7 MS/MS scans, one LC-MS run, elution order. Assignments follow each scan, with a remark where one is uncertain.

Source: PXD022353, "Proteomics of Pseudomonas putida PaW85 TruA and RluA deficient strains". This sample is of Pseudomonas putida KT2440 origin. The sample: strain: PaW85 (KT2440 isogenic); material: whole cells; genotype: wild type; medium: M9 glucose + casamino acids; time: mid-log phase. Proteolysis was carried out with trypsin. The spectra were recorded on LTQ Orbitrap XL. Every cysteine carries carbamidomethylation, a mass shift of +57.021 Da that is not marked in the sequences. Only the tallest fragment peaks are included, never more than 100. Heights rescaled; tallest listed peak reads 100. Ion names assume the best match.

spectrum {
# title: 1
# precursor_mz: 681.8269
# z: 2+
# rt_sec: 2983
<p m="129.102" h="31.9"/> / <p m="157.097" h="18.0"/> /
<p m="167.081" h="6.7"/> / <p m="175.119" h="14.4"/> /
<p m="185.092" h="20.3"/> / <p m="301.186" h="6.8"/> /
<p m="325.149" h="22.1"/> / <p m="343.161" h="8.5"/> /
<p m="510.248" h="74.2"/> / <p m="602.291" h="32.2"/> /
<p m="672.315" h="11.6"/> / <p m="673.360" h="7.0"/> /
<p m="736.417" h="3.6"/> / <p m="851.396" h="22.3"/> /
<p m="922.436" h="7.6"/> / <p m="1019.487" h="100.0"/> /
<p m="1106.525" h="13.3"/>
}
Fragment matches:
y1+ +R 175.119
y7+ 851.396
y8+ +A 922.436
y9+ +P 1019.487
y9++ 510.248
y10+ +S 1106.525
y11++ +P 602.291
b4+ 343.161
b4-H2O+ 325.149
parent-H2O++ 672.315
int. PS-CO 157.097
int. PS-H2O 167.081
int. PS 185.092
Best candidate: TGPSPAGQEQAYR isolated at M+1
How sure: very strong, 99%
Mods: none | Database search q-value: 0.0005

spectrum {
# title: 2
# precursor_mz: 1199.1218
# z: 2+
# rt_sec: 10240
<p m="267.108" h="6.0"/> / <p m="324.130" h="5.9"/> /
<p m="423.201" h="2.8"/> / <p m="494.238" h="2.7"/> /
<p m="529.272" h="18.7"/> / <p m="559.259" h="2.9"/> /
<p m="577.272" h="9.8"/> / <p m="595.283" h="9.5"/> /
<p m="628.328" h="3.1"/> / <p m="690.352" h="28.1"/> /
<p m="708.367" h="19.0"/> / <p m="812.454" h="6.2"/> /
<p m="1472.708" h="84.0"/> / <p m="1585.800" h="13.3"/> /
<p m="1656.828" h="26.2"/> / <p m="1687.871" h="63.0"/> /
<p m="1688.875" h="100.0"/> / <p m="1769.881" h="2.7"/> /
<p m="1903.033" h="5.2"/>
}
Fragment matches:
y4+ 529.272
y14+ 1687.871
b2+ +EH 267.108
b3+ +G 324.130
b4+ +V 423.201
b5+ +A 494.238
b6+ +T 595.283
b7+ +I 708.367
b15+ 1656.828
b6-H2O+ 577.272
b7-H2O+ 690.352
y14+ 13C 1688.875
Best candidate: EHGVATIPVSVFYQQPIPEQR isolated at M+2
How sure: strong, 90%
Mods: none | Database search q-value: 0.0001

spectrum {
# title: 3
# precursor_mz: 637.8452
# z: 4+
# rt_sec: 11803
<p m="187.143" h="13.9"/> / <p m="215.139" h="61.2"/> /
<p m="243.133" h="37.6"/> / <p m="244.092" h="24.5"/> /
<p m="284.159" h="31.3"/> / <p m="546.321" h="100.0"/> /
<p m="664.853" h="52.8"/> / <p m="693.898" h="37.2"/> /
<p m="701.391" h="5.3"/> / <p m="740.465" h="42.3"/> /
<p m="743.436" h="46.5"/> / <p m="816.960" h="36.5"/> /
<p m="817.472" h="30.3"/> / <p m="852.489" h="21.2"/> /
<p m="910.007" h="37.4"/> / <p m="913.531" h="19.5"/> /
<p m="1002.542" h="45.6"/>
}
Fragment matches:
y12++ 693.898
y13++ +V 743.436
y14++ +F 816.960
y15++ +A 852.489
y16++ +D 910.007
y19++ +GGA 1002.542
b3-H2O+ 284.159
int. GAD 244.092
Best candidate: STLELGGADAFVVLRDAELDKTVK isolated at M+1
How sure: strong, 90%
Mods: none | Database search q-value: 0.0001

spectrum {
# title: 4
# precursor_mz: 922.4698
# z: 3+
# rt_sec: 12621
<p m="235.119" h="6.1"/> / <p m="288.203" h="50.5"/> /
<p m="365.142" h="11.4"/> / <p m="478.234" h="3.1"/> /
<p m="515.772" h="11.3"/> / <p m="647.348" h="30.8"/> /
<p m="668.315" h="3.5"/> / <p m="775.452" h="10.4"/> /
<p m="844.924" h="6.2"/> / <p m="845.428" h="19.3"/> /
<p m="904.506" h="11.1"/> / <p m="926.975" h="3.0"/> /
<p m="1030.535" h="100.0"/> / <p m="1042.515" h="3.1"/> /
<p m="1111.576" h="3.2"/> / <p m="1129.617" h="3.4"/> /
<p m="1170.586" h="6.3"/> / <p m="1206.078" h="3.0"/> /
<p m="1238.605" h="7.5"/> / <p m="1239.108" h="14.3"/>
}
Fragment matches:
y2+ +LR 288.203
y5+ +PFD 647.348
y6+ +K 775.452
b10+ 1042.515
b11+ +Q 1170.586
b23++ 1238.605
b23++ 13C 1239.108
Best candidate: DAVTDRVDGLQAGADDYLLKPFDLR isolated at M+2
How sure: weak, 60%

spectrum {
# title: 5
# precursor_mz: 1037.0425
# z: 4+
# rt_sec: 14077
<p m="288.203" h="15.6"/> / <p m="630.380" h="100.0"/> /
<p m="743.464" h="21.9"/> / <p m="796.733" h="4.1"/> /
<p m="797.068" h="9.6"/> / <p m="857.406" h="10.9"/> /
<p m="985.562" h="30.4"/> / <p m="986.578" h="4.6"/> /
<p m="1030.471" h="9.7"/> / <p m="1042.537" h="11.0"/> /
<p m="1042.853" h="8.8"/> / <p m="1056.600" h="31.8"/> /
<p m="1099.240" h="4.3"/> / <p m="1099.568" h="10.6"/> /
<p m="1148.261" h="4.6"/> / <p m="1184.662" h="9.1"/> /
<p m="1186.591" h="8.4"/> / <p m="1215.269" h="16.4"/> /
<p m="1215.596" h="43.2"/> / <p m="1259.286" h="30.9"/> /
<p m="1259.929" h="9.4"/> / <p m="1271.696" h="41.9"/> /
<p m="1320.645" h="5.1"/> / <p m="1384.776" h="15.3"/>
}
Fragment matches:
y6+ 630.380
y7+ +L 743.464
y9+ +NQ 985.562
y10+ +A 1056.600
y11+ +Q 1184.662
y12+ +S 1271.696
y13+ +L 1384.776
Best candidate: IQDADFAAETAELSKQQTLQQASTAILSQANQLPSSVLK isolated at M+1
How sure: weak, 50%
Other contenders: VQDADFAAETAELTKQQTLQQASTAILSQANQLPSSVLK isolated at M+1 [very weak, 10%]
The evidence is split between these peptides.

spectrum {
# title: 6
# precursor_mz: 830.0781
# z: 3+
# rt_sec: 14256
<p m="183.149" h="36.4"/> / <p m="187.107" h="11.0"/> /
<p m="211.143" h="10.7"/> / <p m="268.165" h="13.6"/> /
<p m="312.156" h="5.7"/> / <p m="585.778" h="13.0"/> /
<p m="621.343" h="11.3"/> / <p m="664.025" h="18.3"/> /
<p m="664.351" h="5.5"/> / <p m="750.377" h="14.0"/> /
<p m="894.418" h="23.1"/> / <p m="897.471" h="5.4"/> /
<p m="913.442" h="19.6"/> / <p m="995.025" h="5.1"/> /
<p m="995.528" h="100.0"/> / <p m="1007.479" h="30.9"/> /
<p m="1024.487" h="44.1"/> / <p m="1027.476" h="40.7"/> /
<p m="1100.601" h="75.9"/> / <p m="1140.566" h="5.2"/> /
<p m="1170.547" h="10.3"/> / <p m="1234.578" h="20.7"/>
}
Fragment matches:
y5+ 621.343
y6+ +E 750.377
y7+ +Y 913.442
y8+ +N 1027.476
y9+ +L 1140.566
b11+ 1234.578
Best candidate: ETSFFTAHEALLLNYEEAFVR isolated at M+1
How sure: strong, 90%
Mods: none | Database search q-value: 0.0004

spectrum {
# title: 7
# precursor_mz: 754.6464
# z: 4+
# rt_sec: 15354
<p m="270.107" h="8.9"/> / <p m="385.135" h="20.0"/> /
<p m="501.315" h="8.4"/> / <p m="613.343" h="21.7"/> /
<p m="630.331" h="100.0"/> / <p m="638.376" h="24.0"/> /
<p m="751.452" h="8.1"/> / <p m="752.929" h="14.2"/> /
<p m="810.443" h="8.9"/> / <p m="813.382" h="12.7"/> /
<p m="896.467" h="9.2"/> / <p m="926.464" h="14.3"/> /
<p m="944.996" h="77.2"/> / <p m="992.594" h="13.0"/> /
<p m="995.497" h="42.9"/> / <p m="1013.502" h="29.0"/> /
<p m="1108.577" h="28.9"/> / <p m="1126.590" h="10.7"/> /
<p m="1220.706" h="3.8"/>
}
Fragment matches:
y5+ 501.315
y6+ +H 638.376
y7+ +L 751.452
y10+ +GAL 992.594
y12+ +DL 1220.706
y15++ +GQV 752.929
y16++ +N(deam) 810.443
y18++ +GD 896.467
y19++ +P 944.996
y19+++ 630.331
b8+ 813.382
b9+ +L 926.464
b10+ +S 1013.502
b11+ +L 1126.590
b10-H2O+ 995.497
b11-H2O+ 1108.577
int. PGD 270.107
int. PGDN(deam) 385.135
Best candidate: YAAAGHELLSLPGDN(deam)GQVDLGALLHALAAR isolated at M+1
How sure: strong, 90%
Mods: deamidation on N15